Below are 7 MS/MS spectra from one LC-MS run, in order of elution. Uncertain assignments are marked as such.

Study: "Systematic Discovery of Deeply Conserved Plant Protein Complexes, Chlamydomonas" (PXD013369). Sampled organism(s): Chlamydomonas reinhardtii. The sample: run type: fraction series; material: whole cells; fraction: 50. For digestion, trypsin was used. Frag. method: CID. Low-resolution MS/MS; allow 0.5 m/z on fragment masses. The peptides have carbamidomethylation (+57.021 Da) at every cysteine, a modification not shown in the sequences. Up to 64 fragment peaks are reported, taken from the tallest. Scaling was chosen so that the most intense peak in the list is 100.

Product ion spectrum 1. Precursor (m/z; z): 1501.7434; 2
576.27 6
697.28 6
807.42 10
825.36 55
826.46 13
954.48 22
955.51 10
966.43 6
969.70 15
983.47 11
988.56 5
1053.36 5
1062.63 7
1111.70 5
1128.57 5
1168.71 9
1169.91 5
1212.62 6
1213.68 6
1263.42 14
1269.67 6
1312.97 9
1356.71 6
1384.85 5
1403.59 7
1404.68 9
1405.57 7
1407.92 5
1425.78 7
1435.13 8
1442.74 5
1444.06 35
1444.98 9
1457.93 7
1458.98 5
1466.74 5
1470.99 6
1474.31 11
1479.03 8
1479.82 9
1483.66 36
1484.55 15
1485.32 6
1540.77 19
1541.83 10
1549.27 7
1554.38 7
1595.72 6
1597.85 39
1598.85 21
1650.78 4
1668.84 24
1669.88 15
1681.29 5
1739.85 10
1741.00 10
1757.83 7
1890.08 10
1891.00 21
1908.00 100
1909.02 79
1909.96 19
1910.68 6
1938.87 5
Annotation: 576.27 (b5); 807.42 (y9-H2O); 825.36 (y9); 826.46 (y9 M+1); 954.48 (y23++); 966.43 (b9); 983.47 (y11); 1111.70 (y13); 1168.71 (y14); 1263.42 (y29++); 1269.67 (y15); 1312.97 (y30++); 1356.71 (y16); 1404.68 (b14); 1405.57 (b14 M+1); 1425.78 (y17-H2O); 1444.06 (y32++); 1540.77 (y18); 1541.83 (y18 M+1); 1597.85 (y19); 1598.85 (y19 M+1); 1650.78 (y20-H2O); 1668.84 (y20); 1669.88 (y20 M+1); 1739.85 (y21); 1741.00 (y21 M+1); 1891.00 (b20); 1908.00 (y23); 1909.02 (y23 M+1)
Candidate: DYVVVSSESKPAAAGPSSTGGAGTPPASGTPAK at M+1
ID confidence: confident, 99%
PTMs: none
Formula: C128H205N35O48

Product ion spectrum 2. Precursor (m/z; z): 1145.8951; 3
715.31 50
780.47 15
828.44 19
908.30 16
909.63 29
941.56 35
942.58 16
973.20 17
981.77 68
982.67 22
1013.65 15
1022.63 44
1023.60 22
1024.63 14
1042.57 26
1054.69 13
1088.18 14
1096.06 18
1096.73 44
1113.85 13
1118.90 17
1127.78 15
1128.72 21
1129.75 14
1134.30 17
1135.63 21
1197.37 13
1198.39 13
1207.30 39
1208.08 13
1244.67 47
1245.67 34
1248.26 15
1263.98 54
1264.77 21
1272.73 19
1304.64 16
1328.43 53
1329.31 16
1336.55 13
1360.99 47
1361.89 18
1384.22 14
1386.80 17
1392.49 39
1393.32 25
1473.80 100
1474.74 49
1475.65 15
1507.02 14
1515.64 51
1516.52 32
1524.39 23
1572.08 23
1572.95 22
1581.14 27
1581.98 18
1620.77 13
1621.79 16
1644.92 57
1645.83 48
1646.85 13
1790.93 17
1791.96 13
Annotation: 715.31 (b6); 780.47 (y6); 828.44 (b7); 908.30 (y15++); 909.63 (y7); 941.56 (b8); 942.58 (b8 M+1); 981.77 (y16++); 1022.63 (y8); 1023.60 (y8 M+1); 1042.57 (b9); 1096.73 (y18++); 1135.63 (y9); 1244.67 (b11); 1245.67 (b11 M+1); 1248.26 (y21++); 1263.98 (b22++); 1272.73 (y10); 1304.64 (y22++); 1328.43 (b23++); 1360.99 (y23++); 1386.80 (y11); 1392.49 (b24++); 1515.64 (y12 or b26-H2O++); 1621.79 (b14); 1644.92 (y13); 1645.83 (y13 M+1)
Candidate: RQSVEDLLTSDN[+0.9840]DFGIEENHLLEQYTLQK
ID confidence: possible, 55%
Other candidates: RQSVEDLLTSDNDFGIEEN[+0.9840]HLLEQYTLQK, unlikely, 30%; RQSVEDLLTSDNDFGIEENHLLEQYTLQK at M+1, unlikely, 5%

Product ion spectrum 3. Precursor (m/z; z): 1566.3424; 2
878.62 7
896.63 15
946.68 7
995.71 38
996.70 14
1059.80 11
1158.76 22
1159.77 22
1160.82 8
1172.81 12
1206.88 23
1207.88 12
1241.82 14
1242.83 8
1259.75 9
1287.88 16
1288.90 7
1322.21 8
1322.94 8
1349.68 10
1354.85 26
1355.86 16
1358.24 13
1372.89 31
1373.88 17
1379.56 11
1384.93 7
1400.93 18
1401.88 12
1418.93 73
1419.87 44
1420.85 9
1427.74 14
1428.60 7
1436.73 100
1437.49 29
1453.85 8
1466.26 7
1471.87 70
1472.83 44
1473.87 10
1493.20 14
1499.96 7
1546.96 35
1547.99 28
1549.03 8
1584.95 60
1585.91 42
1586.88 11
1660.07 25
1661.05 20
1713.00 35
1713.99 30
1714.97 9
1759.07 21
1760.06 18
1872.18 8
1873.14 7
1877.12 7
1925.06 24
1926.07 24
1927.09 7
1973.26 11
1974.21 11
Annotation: 878.62 (b8-H2O); 896.63 (b8); 995.71 (b9); 996.70 (b9 M+1); 1158.76 (b10); 1206.88 (y10); 1207.88 (y10 M+1); 1241.82 (b11-H2O); 1259.75 (b11); 1354.85 (b12-H2O); 1372.89 (b12); 1373.88 (b12 M+1); 1400.93 (y12-H2O); 1401.88 (y12-H2O M+1); 1418.93 (y12); 1419.87 (y12 M+1); 1436.73 (b25++); 1453.85 (b13-H2O); 1466.26 (y25++); 1471.87 (b13); 1472.83 (b13 M+1); 1493.20 (b26++); 1546.96 (y13); 1547.99 (y13 M+1); 1584.95 (b14); 1585.91 (b14 M+1); 1660.07 (y14); 1661.05 (y14 M+1); 1713.00 (b15); 1713.99 (b15 M+1); 1759.07 (y15); 1760.06 (y15 M+1); 1872.18 (y16); 1873.14 (y16 M+1); 1925.06 (b17); 1926.07 (b17 M+1); 1973.26 (y17); 1974.21 (y17 M+1)
Candidate: AETDQLTHVYTLVIKPDNTYQVLIDLK at M+1
ID confidence: probable, 85%
Other candidates: AETDQLTHVYTLVIKPDNTYQ[+0.9840]VLIDLK, unlikely, 5%; AETDQLTHVYTLVIKPDN[+0.9840]TYQVLIDLK, unlikely, 5%
PTMs: none
Formula: C142H228N34O45

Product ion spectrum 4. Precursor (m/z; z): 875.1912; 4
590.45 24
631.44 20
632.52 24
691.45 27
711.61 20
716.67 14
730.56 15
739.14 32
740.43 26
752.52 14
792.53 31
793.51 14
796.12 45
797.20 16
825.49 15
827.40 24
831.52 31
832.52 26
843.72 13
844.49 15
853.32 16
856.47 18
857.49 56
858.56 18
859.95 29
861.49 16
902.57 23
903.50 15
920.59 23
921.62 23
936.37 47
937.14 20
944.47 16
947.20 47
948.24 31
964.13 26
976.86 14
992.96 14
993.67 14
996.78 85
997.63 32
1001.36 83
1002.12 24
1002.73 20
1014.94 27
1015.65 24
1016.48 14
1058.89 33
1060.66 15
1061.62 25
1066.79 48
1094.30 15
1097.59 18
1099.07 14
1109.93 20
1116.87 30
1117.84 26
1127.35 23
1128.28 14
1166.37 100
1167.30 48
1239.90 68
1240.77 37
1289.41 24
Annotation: 590.45 (y6); 691.45 (y7); 792.53 (y8); 793.51 (y8 M+1); 920.59 (y9); 936.37 (b25+++ or b17-H2O++); 1116.87 (b20++); 1166.37 (b21++); 1239.90 (b22++); 1289.41 (b23++)
Candidate: ALEGEIYDTFKSYAAKTEDVVFVQTTSADVAK at M+1
ID confidence: probable, 90%
PTMs: none
Formula: C157H242N36O54

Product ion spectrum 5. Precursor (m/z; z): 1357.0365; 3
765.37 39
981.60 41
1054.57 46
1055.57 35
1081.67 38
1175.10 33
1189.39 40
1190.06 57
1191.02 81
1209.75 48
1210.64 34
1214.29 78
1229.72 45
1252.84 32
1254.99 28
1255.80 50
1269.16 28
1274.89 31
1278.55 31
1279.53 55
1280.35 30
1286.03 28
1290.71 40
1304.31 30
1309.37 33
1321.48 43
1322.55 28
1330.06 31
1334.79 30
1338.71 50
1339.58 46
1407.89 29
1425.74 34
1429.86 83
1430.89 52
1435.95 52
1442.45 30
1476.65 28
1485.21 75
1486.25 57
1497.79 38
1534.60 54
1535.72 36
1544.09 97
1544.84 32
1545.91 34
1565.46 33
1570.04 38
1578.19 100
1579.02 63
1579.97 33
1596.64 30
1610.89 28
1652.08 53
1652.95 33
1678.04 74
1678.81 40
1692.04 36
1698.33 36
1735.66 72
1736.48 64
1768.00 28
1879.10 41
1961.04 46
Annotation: 765.37 (y7); 981.60 (y9); 1054.57 (y20++); 1209.75 (y11); 1210.64 (y11 M+1); 1214.29 (y35+++); 1229.72 (b25++); 1274.89 (b38+++); 1286.03 (b26++); 1407.89 (y13-H2O); 1425.74 (y13); 1429.86 (b29++); 1485.21 (y28++); 1534.60 (y29++); 1544.09 (b31++); 1578.19 (y30++); 1652.08 (b33++); 1678.04 (y32++); 1735.66 (y33++); 1961.04 (b39++)
Candidate: AAGLDAVDTVSVVKNFAGEDRATAVLATDIDTDSLTAFVK at M+2
ID confidence: probable, 90%
PTMs: none
Formula: C177H288N46O63

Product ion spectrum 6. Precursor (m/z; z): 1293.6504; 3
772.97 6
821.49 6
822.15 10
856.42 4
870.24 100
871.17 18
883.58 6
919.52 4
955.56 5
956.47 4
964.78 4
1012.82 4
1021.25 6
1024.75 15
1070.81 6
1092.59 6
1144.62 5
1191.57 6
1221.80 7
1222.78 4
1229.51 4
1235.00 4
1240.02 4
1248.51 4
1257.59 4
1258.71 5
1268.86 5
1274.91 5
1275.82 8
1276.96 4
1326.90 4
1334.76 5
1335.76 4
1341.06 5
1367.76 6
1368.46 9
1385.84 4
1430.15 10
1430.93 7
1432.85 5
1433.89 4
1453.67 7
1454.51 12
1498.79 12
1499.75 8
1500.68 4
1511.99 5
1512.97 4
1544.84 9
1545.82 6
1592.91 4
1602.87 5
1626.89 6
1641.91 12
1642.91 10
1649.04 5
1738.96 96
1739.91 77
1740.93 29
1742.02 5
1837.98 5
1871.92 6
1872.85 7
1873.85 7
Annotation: 772.97 (y13++); 821.49 (y14++); 856.42 (y7); 870.24 (y15++); 919.52 (y16++); 955.56 (y8); 1021.25 (b18++); 1070.81 (b19++); 1092.59 (y9); 1144.62 (b10); 1257.59 (b11); 1334.76 (y11); 1335.76 (y11 M+1); 1498.79 (b13); 1499.75 (b13 M+1); 1544.84 (y13); 1545.82 (y13 M+1); 1592.91 (y28++); 1641.91 (y14); 1642.91 (y14 M+1); 1738.96 (y15); 1739.91 (y15 M+1); 1837.98 (y16)
Candidate: FVGMMQYDGDLKLPANFLVPPPLIEHVSGEYLCK at M+1
ID confidence: probable, 85%
PTMs: only the fixed ones
Formula: C179H273N41O49S3

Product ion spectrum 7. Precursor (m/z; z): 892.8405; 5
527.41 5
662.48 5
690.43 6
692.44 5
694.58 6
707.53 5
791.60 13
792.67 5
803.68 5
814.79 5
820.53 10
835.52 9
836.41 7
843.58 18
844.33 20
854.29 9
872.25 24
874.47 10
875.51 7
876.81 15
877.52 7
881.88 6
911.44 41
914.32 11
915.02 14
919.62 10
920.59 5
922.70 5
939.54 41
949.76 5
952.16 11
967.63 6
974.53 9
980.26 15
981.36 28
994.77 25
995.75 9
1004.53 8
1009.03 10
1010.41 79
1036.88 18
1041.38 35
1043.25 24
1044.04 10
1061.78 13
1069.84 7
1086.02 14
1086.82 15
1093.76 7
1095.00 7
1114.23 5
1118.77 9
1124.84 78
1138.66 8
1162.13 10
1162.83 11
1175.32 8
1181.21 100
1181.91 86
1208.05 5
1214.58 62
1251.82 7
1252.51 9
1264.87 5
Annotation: 820.53 (b6); 835.52 (y13++); 843.58 (y21+++); 876.81 (y22+++); 914.32 (y23+++); 919.62 (b7); 920.59 (b7 M+1); 952.16 (y24+++); 1162.13 (y30+++); 1181.21 (y31+++); 1264.87 (y21++)
Candidate: WLEDYLVGLDEVSSIIVSHDSGFLDHVCTHIIDYNNRK at M+1
ID confidence: probable, 90%
PTMs: only the fixed ones
Formula: C199H300N52O63S